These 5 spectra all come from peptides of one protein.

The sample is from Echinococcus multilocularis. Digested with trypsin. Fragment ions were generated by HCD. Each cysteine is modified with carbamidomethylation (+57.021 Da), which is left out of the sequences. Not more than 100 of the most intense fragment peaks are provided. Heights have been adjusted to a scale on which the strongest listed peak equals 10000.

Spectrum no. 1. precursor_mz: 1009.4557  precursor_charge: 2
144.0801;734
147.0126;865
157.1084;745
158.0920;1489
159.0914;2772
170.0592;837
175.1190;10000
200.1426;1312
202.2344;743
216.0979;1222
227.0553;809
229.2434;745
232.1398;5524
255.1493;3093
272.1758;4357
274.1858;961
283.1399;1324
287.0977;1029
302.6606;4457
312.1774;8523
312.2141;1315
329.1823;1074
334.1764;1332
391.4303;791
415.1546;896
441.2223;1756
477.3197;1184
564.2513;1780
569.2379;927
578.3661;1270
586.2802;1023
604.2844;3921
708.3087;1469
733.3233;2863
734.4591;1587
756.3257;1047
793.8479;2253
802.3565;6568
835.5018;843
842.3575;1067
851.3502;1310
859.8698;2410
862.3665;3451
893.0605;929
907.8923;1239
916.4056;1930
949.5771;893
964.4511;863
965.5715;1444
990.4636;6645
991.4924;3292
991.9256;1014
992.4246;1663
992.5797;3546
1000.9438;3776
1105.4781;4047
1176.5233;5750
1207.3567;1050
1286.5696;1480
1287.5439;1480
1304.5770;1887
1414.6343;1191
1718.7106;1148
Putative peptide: WLDGNQQADKEEYEHR, high, 99%
Annotation: y1-18 157.1084, y1-17 158.0920, immonium W 159.0914, y1 175.1190, a2 272.1758, int. DGN 287.0977, y2 312.1774, int. DGNQ 415.1546, y3 441.2223, b5-17 569.2379, y4-18 586.2802, y4 604.2844, y11-17^2 708.3087, y5 733.3233, y13-17^2 793.8479, y13^2 802.3565, y14-17^2 851.3502, y14^2 859.8698, y6 862.3665, y15-17^2 907.8923, y15^2 916.4056, y7 990.4636, parent-17^2 1000.9438, y8 1105.4781, y9 1176.5233, y10-18 1286.5696, y10-17 1287.5439, y10 1304.5770, b12 1414.6343, y14 1718.7106

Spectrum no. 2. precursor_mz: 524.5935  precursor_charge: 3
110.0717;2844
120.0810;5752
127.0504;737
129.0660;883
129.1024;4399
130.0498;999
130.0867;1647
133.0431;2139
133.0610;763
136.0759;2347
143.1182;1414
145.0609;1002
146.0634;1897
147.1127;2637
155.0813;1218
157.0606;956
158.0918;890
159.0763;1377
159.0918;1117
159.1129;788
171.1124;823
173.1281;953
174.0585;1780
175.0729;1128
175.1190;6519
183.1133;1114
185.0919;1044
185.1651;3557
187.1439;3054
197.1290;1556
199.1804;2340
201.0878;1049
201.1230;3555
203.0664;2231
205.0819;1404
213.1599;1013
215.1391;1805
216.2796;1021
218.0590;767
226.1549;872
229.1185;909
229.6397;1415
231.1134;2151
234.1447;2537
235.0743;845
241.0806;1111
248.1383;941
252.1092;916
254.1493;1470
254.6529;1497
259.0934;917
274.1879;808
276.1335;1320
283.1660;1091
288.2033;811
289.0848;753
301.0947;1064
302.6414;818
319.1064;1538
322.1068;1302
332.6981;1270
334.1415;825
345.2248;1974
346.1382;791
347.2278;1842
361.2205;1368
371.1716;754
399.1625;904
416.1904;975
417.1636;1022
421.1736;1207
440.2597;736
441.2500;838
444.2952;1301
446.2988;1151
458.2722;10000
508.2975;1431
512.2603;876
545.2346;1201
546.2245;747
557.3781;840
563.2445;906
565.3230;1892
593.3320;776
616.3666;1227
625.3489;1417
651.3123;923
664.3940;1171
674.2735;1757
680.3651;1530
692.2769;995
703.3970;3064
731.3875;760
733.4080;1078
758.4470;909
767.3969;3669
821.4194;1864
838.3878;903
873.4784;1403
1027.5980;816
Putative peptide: QFSAEEISSM(+15.99)VLSK, high, 99%
Annotation: immonium F 120.0810, y1-18 129.1024, y1-17 130.0867, y1 147.1127, y4-17^2 215.1391, y2 234.1447, a2 248.1383, b2 276.1335, int. SSM(+15.99) 322.1068, int. SM(+15.99)V 334.1415, b3-17 346.1382, y3 347.2278, b4-18 416.1904, int. SAEE 417.1636, int. SSM(+15.99)V 421.1736, y4 446.2988, b5-18 545.2346, b5-17 546.2245, b5 563.2445, y5 593.3320, y6-64 616.3666, b6-18 674.2735, y6 680.3651, y7-64 703.3970, y7 767.3969
Probably co-isolated: FLHNLVDCIPSVR/3 at m/z 523.95, with y1 175.1190, y2 274.1879, y3 361.2205, y4 458.2722, b4 512.2603, b5 625.3489, y6 731.3875

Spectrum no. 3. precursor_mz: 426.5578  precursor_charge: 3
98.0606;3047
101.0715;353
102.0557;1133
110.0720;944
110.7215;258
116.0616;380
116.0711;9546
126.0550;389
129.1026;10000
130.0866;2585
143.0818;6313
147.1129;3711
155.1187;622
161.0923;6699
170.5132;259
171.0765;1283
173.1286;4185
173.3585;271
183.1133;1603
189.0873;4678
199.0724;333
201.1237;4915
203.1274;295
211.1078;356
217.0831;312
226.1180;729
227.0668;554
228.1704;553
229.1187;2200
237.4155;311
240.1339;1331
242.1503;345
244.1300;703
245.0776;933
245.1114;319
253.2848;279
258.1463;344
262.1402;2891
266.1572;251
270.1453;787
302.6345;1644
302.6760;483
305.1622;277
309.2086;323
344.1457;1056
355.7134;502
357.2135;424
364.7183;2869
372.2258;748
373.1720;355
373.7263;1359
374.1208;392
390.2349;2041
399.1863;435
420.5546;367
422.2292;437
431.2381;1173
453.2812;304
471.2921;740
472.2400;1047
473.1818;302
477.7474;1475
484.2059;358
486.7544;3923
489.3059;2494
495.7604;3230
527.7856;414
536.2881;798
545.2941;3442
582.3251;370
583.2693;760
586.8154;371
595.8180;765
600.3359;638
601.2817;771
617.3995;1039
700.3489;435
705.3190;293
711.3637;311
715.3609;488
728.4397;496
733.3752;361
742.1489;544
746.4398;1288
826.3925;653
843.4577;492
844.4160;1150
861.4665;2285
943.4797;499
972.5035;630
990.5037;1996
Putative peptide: STVEDEKVKDK, high, 99%
Annotation: immonium E 102.0557, y1-18 129.1026, y1-17 130.0866, y1 147.1129, a2 161.0923, b2-18 171.0765, int. TV-28 173.1286, int. TV-18 183.1133, b2 189.0873, int. TV 201.1237, int. VE-18 211.1078, int. ED-28 217.0831, int. ED-18 227.0668, int. KV 228.1704, int. VE 229.1187, int. EK-18 240.1339, y2-18 244.1300, int. ED 245.0776, y2-17 245.1114, int. EK 258.1463, y2 262.1402, b3-18 270.1453, int. VED 344.1457, int. EKV 357.2135, y6-18^2 364.7183, y3-18 372.2258, int. DEK 373.1720, y6^2 373.7263, int. EDE 374.1208, y3 390.2349, b4-18 399.1863, parent-18^3 420.5546, y7-18^2 422.2292, y7^2 431.2381, y4-18 471.2921, int. DEKV 472.2400, y8-18^2 486.7544, y4 489.3059, y8^2 495.7604, y9-18^2 536.2881, y9^2 545.2941, y10-18^2 586.8154, y10^2 595.8180, y5 617.3995, y6 746.4398, y7-18 843.4577, y7 861.4665, y8-18 972.5035, y8 990.5037

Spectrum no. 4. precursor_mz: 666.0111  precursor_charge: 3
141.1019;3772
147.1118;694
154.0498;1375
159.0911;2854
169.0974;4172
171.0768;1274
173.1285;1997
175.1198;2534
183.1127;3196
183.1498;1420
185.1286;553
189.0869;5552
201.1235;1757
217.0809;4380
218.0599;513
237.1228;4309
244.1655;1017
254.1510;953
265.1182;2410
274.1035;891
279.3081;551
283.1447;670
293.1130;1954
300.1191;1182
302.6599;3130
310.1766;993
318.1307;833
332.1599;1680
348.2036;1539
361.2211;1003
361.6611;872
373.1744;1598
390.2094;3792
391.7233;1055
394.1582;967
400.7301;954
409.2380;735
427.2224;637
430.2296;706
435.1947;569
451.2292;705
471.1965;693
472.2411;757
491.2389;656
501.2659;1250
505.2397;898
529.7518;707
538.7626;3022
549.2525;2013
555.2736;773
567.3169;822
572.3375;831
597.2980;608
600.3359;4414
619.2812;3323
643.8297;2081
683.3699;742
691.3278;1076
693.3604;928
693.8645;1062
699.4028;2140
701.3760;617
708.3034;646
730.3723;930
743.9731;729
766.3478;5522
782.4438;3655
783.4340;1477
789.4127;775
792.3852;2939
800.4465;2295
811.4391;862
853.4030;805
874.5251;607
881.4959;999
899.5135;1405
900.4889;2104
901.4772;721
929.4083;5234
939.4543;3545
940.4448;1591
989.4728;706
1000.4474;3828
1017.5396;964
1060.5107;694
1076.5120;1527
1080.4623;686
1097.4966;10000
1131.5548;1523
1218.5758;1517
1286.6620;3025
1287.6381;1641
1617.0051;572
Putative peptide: KVSDAVVTVPAYFNDSQR, high, 99%
Annotation: y1 175.1198, int. SDA 274.1035, int. PAY 332.1599, int. VSDA 373.1744, y3 390.2094, b8-18^2 391.7233, b8^2 400.7301, b4 430.2296, b5 501.2659, y4 505.2397, y9^2 549.2525, a6 572.3375, b6 600.3359, y5 619.2812, b7 699.4028, int. PAYFND 708.3034, y6 766.3478, b8-18 782.4438, b8-17 783.4340, b8 800.4465, b9-18 881.4959, b9 899.5135, y7 929.4083, y8 1000.4474, y9-17 1080.4623, y9 1097.4966

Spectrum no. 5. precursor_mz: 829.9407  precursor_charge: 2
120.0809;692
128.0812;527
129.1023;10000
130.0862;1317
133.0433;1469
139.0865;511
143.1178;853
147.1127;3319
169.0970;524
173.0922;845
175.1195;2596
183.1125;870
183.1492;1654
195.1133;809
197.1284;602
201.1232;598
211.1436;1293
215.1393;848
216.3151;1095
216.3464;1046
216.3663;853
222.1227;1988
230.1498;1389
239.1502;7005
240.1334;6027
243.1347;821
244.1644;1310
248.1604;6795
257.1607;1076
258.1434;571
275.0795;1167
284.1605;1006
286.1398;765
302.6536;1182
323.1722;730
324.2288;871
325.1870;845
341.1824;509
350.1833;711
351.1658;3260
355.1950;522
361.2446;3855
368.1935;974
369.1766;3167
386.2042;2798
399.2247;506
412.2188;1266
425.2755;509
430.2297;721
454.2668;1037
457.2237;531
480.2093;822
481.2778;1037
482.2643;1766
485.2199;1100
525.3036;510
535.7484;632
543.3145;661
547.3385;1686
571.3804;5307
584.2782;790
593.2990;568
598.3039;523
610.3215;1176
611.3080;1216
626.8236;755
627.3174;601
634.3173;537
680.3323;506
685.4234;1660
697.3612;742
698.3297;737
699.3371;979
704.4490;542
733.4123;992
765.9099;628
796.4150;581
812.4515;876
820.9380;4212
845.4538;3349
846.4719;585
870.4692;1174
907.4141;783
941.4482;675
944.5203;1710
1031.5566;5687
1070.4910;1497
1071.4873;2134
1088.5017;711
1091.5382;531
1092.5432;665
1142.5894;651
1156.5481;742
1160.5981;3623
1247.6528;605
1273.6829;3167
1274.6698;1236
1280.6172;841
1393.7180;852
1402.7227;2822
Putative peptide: QKELESVCNPIITK, high, 99%
Annotation: y1-18 129.1023, y1-17 130.0862, immonium C(cam) 133.0433, y1 147.1127, int. PI-28 183.1492, int. IT-18 197.1284, int. PI 211.1436, int. IT 215.1393, y2-18 230.1498, b2-18 239.1502, b2-17 240.1334, int. EL 243.1347, y2 248.1604, b2 257.1607, int. KE 258.1434, int. CN 275.0795, int. PII 324.2288, int. NPI 325.1870, y3 361.2446, b3-18 368.1935, b3-17 369.1766, b3 386.2042, int. PIIT 425.2755, b4-18 481.2778, b4-17 482.2643, int. CNPI 485.2199, b9-18^2 535.7484, y5 571.3804, b10-18^2 584.2782, b5-18 610.3215, b5-17 611.3080, y6 685.4234, b6-17 698.3297, y13^2 765.9099, b7-18 796.4150, parent-18^2 820.9380, y7 845.4538, y8 944.5203, y9 1031.5566, b9-18 1070.4910, b9 1088.5017, y10-18 1142.5894, y10 1160.5981, y11 1273.6829, b12-18 1393.7180, y12 1402.7227

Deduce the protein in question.
Heat shock 70 kDa protein 4 (EmuJ_001085400, A0A068YEZ5).

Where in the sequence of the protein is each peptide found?
QFSAEEISSMVLSK (113-126), KVSDAVVTVPAYFNDSQR (138-155), STVEDEKVKDK (552-562), WLDGNQQADKEEYEHR (581-596), QKELESVCNPIITK (597-610).

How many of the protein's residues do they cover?
11% of the sequence (73 out of 651 residues).